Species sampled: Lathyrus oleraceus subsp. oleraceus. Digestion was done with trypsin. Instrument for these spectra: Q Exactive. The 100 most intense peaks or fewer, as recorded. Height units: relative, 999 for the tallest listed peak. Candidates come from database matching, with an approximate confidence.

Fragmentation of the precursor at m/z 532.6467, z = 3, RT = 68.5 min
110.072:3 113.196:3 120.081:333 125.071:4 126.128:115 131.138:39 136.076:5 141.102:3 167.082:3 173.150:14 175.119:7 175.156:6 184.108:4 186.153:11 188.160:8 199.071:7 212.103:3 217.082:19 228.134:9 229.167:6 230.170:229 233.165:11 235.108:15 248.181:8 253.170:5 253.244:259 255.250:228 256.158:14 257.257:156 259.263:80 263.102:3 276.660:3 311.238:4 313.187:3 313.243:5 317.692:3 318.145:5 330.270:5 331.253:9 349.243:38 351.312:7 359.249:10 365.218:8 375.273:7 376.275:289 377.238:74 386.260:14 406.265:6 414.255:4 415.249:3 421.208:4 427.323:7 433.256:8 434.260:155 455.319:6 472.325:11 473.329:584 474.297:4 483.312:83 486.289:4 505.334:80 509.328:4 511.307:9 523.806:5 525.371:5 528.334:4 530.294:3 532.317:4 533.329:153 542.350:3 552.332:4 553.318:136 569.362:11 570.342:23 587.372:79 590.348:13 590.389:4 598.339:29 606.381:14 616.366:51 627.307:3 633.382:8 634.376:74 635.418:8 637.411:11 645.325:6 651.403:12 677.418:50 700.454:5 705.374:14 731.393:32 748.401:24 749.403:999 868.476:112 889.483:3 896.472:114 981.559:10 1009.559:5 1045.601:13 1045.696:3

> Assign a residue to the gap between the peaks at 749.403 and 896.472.
A difference of 147.069 is observed; it matches phenylalanine (F), residue mass 147.068.

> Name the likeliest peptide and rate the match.
#1 (tmt)-FGVTDFINPK(tmt), firm, 99%

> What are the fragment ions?
749.403 b5
473.329 y2
120.081 imm F
376.275 y1
230.170 intact tag
434.260 b2
126.128 tag reporter
896.472 b6
868.476 a6
505.334 a3
587.372 y3
634.376 b4
377.238 b1
616.366 b4-H2O
131.138 tag reporter
349.243 a1
731.393 b5-H2O
570.342 y3-NH3
217.082 internal-TD
235.108 internal-DF-CO
606.381 a4
569.362 y3-H2O
359.249 y1-NH3
981.559 a7
228.134 internal-IN
199.071 internal-TD-H2O
406.265 a2
455.319 y2-H2O
700.454 y4
1009.559 b7
184.108 internal-NP-CO
212.103 internal-NP
263.102 internal-DF

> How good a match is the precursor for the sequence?
Using the theoretical m/z of 532.6448, one obtains an error of +3.6 ppm.

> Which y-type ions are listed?
y1, y2, y3 and y4.

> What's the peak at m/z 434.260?
The ion b2 accounts for m/z 434.260: the first 2 residues (FG), charge 1+.

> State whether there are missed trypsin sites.
Missed sites: 0.